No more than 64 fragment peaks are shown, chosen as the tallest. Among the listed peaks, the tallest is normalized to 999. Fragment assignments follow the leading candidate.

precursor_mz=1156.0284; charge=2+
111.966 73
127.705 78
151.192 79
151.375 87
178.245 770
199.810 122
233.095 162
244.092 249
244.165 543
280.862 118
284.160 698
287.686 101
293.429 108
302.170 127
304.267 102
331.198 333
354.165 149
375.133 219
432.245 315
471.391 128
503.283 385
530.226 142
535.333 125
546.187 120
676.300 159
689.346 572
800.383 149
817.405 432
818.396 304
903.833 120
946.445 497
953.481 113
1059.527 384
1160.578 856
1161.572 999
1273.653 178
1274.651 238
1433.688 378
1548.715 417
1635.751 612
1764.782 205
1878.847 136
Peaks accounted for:
* 233.095 = TM internal
* 244.092 = NE internal
* 244.165 = y2
* 284.160 = b3-18
* 302.170 = b3
* 331.198 = y3
* 375.133 = MNE internal
* 432.245 = y4
* 503.283 = y5
* 530.226 = b5-17
* 676.300 = b6
* 689.346 = y7
* 800.383 = y8-17
* 817.405 = y8
* 946.445 = y9
* 1059.527 = y10
* 1160.578 = y11
* 1161.572 = y11+i
* 1273.653 = y12
* 1274.651 = y12+i
* 1433.688 = y13
Proposed sequence: LSTMNESNC[Carbamidomethyl]ITLEQGEATSPK selected as M+1
Confidence: 90%
Runners-up: none in contention
Modified residues: carbamidomethylation on C9
Intensity explained: 66%
Cleavages seen: 13 of 20
Order taken from the database: L1-T3, M4-E6, S7-N8, G15-E16, P20-K21

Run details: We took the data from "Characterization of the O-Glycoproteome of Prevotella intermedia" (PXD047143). The specimen is from Prevotella intermedia ATCC 25611 = DSM 20706. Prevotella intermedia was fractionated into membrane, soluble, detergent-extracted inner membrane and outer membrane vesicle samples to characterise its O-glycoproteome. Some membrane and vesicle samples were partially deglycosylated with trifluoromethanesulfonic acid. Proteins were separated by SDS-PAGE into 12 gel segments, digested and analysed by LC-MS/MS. The sample: strain: ATCC 25611. Peptides were produced with trypsin as the protease. Instrument: Orbitrap Fusion Lumos.